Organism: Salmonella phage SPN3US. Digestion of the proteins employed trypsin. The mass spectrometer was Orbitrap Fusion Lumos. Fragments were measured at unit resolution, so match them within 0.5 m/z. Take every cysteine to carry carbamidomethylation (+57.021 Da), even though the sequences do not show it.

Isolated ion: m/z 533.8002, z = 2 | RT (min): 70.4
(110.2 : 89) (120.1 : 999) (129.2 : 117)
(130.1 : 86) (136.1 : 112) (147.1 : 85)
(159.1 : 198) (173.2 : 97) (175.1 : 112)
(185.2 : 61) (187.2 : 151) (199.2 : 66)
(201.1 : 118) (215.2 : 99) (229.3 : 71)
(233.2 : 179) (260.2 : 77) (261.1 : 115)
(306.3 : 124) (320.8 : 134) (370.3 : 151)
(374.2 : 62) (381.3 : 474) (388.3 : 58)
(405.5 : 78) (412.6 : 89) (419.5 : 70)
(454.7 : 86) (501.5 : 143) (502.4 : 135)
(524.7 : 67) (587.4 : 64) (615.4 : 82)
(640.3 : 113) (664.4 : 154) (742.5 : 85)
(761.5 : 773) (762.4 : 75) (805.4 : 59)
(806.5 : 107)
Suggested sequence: TGFPYLQLK
Conf.: very strong, 99%
Other possibilities: n/a
Calculated monoisotopic mass: 1065.5859 Da
Precursor error: -0.0 ppm
Explained intensity: 59%
Bond coverage: 7 of 8
Measured neutral mass: 1065.586 Da
Order not shown by the fragments: T1-G2
Labelled peaks:
- F immonium, 120.1
- y1-18, 129.2
- Y immonium, 136.1
- y1, 147.1
- b2, 159.1
- y2, 260.2
- y3-18, 370.3
- y6(2+), 381.3
- y3, 388.3
- y7(2+), 454.7
- y4, 501.5
- parent-18(2+), 524.7
- y5, 664.4
- y6, 761.5
- y6+i, 762.4